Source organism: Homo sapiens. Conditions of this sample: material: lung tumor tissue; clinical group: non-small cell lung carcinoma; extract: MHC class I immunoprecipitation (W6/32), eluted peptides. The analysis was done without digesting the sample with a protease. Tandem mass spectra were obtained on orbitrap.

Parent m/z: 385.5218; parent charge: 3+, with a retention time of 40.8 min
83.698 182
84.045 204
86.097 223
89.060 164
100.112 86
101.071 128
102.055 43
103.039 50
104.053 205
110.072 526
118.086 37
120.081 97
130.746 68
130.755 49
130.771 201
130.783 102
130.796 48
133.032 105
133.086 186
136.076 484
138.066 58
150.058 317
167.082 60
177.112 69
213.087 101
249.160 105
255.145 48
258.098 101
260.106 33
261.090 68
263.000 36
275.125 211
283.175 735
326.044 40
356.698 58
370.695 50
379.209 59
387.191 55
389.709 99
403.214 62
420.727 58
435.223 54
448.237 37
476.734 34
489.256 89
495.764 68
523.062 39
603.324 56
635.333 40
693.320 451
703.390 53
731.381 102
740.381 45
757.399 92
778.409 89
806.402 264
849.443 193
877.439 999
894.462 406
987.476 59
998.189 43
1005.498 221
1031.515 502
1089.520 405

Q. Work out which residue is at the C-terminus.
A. M, that is, methionine.

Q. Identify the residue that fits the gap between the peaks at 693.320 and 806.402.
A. Between the peaks lies a gap of 113.082, matching leucine or isoleucine (L/I), for which the residue mass is 113.084.

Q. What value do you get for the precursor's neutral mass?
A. It comes to 1153.544 Da, via (m/z − 1.00728) × 3.

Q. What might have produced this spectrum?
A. HHFDRIAQM - firm

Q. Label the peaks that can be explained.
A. 84.045: Imm-Q-17, 86.097: Imm-L/I, 101.071: Imm-Q, 104.053: Imm-M, 110.072: Imm-H, 120.081: Imm-F, 138.066: b2^2, 150.058: y1, 260.106: b4-18^2, 261.090: y2-17, 275.125: b2, 693.320: b5, 778.409: a6, 806.402: b6, 849.443: a7, 877.439: b7, 1005.498: b8

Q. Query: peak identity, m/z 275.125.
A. You are looking at b2 at m/z 275.125, which corresponds to the first 2 residues (HH), charge 1+.

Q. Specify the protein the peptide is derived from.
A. MOB kinase activator 3A (MOB3A, Q96BX8), residues 169 to 177.

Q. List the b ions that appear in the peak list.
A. b2, b5, b6, b7 and b8.

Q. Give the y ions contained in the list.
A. y1.